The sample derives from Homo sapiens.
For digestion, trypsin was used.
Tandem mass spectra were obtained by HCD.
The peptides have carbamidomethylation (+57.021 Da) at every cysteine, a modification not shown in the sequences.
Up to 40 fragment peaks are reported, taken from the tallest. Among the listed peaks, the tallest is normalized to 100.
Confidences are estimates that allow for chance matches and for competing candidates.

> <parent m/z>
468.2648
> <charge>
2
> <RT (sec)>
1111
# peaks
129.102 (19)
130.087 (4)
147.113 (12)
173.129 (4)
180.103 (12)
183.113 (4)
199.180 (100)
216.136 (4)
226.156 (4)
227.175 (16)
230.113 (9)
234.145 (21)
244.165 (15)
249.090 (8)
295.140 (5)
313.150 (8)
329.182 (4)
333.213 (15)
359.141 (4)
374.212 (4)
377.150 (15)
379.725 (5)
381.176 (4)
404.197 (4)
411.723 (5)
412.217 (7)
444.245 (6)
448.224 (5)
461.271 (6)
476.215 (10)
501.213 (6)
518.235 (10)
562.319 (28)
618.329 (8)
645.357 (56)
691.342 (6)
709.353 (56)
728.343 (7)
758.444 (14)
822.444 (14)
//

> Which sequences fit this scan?
LIM(+15.99)TQVSK [99%]

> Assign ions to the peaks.
y1 = 147.113, y2 = 234.145, y3 = 333.213, y4 = 461.271, y5 = 562.319, y6 = 709.353, y7 = 822.444, y7^2+ = 411.723, b2 = 227.175, b3 = 374.212, y1-H2O = 129.102, y1-NH3 = 130.087, y2-H2O = 216.136, y4-NH3 = 444.245, y6-CH4SO = 645.357, y6-H2O = 691.342, y7-CH4SO = 758.444, y7-CH4SO^2+ = 379.725, a2 = 199.180, TQ internal = 230.113, M(+15.99)T internal = 249.090, TQV internal = 329.182, M(+15.99)TQ-H2O internal = 359.141, M(+15.99)TQ internal = 377.150, M(+15.99)TQV internal = 476.215